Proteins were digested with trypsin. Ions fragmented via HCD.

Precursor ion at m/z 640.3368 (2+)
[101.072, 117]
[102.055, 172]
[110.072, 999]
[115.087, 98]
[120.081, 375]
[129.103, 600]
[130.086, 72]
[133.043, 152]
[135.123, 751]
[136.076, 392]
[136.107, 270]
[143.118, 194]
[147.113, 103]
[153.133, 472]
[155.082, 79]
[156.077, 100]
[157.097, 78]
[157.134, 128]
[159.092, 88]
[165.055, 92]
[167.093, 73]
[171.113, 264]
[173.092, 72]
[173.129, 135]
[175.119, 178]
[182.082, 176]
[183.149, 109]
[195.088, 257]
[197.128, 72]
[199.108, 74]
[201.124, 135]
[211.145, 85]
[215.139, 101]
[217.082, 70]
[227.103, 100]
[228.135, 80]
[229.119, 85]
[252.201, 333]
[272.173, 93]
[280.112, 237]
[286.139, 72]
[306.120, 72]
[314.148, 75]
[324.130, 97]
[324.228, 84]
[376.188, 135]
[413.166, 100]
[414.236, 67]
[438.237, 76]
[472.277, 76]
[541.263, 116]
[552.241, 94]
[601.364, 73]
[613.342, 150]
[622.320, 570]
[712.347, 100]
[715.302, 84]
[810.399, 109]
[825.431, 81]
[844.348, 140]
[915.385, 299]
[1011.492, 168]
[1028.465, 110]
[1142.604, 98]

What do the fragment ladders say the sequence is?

The precursor ion (m/z 640.3368, charge 2+) has a neutral mass of 1278.659 Da.

y ladder as read from the C-terminus, with water plus a proton (19.018) as the base:
y1 153.133: +134.115 = K(+6.02)
y2 252.201: +99.068 = V
y 1142.604: +890.403 = residues left unassigned
Spacing between the final y ion and MH+: 137.06 = H

b ions read from the N-terminal end; the starting point is a proton (1.007):
b2 195.088: +194.081 = possibly G + H (order not shown)
b3 324.130: +129.042 = E
b5 552.241: +228.111 = possibly D + L/I, or E + V, or M + P (order not shown)
b6 715.302: +163.061 = Y
b7 844.348: +129.046 = E
b8 915.385: +71.037 = A
b9 1028.465: +113.080 = L/I
Difference between MH+ less water and the last b ion: 233.19 = residues left unassigned

The complement of y 1142.604 lies 57.02 from b 195.088: G

These steps get as far as HGE{228.111}YEALVK[+6.0201], leaving the gaps open. L stands for leucine or isoleucine, which have the same mass.

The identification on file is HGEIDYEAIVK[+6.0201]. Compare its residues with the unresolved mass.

The gap of 228.111 is ID, calculated 228.111.
Its calculated mass is 1278.655 Da, and the precursor gives 1278.659.

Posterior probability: 99%
Peak annotations:
ion	m/z
imm. E	102.055
imm. H	110.072
y1-H2O	135.123
imm. Y	136.076
y1-NH3	136.107
y1	153.133
a2	167.093
b2	195.088
y2	252.201
b3-H2O	306.120
b3	324.130
b5	552.241
b6	715.302
b7	844.348
b8	915.385
b9	1028.465
y10	1142.604